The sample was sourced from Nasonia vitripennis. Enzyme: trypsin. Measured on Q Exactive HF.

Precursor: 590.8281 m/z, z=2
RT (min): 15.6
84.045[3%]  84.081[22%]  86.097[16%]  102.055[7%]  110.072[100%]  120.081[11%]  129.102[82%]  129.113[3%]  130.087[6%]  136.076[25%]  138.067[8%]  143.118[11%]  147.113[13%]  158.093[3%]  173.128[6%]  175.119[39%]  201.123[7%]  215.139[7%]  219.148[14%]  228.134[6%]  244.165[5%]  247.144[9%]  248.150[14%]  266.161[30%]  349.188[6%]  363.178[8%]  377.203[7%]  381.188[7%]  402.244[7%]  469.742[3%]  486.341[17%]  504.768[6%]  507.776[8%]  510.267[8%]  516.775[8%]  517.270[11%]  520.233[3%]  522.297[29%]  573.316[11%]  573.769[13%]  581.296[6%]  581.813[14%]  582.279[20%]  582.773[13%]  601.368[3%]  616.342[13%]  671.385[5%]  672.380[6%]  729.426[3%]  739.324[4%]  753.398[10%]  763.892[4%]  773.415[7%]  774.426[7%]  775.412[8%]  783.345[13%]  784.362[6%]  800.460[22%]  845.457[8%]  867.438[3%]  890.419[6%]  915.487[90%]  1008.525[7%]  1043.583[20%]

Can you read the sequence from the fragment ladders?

Converting the precursor at m/z 590.8281 (2+) to neutral mass gives 1179.642 Da.

y ladder (C-terminus first), start = water + proton (19.018):
y1 175.119: +156.101 = R
y ion 486.341: +311.222 = a stretch of undetermined residues
y ion 601.368: +115.027 = D
y ion 729.426: +128.058 = Q
y ion 800.460: +71.034 = A
y ion 915.487: +115.027 = D
y ion 1043.583: +128.096 = K
MH+ exceeds the last y ion by 137.07, corresponding to H

Reading the b ions from the N-terminus, with a proton (1.007) as the start:
b2 266.161: +265.154 = tentatively H + K, order unknown
b3 381.188: +115.027 = D

Sequence with mass gaps: HKDAQD(311.222 Da)R.

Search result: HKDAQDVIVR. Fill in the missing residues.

311.222: VIV, 311.221 by calculation
Its calculated mass is 1179.636 Da, and the precursor gives 1179.642.

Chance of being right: 0.99
Peak assignments: imm Q-NH3 (84.045), imm K-NH3 (84.081), imm L/I (86.097), imm H (110.072), imm R (129.113), y1-NH3 (158.093), y1 (175.119), b2-H2O (248.150), b2 (266.161), b3-H2O (363.178), b3 (381.188), y4 (486.341), y9^2 (522.297), y5 (601.368), y6 (729.426), y7 (800.460), y8 (915.487), y9 (1043.583)
Likely interfering peptide: ENANHVDLNR, 2+, precursor 591.29. Ions: y3 (402.244), y4 (517.270), y5 (616.342), y6 (753.398), y7 (867.438)